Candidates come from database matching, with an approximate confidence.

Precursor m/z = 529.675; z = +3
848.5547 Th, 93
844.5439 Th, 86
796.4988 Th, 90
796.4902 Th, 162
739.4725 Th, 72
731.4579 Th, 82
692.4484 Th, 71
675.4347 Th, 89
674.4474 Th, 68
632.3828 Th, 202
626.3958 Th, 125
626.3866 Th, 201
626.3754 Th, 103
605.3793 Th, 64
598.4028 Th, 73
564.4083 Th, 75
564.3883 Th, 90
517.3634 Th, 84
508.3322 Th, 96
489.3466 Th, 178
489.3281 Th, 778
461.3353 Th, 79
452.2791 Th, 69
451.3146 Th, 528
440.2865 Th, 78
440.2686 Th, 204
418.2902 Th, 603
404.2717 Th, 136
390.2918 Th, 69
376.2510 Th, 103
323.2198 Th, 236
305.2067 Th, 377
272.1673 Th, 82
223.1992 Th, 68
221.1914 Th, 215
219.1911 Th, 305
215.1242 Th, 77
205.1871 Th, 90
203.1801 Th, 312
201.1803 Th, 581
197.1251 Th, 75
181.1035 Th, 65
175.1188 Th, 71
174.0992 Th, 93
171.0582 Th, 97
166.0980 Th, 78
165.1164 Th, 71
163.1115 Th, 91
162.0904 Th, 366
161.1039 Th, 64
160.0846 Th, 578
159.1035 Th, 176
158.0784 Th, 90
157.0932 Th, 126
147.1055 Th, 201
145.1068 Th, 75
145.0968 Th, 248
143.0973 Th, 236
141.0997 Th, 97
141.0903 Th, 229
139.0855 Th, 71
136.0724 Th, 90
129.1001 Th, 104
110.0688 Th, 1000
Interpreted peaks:
ion	m/z
immonium H	110.0688
a1	390.2918
b1	418.2902
y1	451.3146
a2	461.3353
b2	489.3281
y2	564.4083
a3	598.4028
b3	626.3958
y3-H2O	674.4474
y3-NH3	675.4347
y3	692.4484
b4	739.4725
b5	796.4988
y5	848.5547
Ranking:
- (itraq8)-LAHLGVQIK(itraq8) (prob. 99%)
PTMs: an iTRAQ 8-plex tag on the N-terminus and an iTRAQ 8-plex tag on K9; Theoretical neutral mass: 1586.0129 Da; Intensity explained: 33%; Cleavages seen: 8 of 8; Protein: Dolichyl-diphosphooligosaccharide--protein glycosyltransferase subunit 1 (Rpn1, Q91YQ5); Organism: Mus musculus; Measured neutral mass: 1586.003 Da

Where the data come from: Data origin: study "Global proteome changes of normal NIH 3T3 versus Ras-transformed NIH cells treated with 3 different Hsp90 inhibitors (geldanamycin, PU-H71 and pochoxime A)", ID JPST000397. The sample derives from Mus musculus. The sample: material: cultured fibroblast cells; time: 24 h treatment; medium: DMEM with 10% fetal bovine serum; mixed in run: normal NIH-3T3 and Ras-transformed NIH-3T3 cells treated with vehicle (DMSO), geldanamycin, PU-H71 or pochoxime A. Digestion of the proteins employed trypsin. Spectrometer: TripleTOF 5600.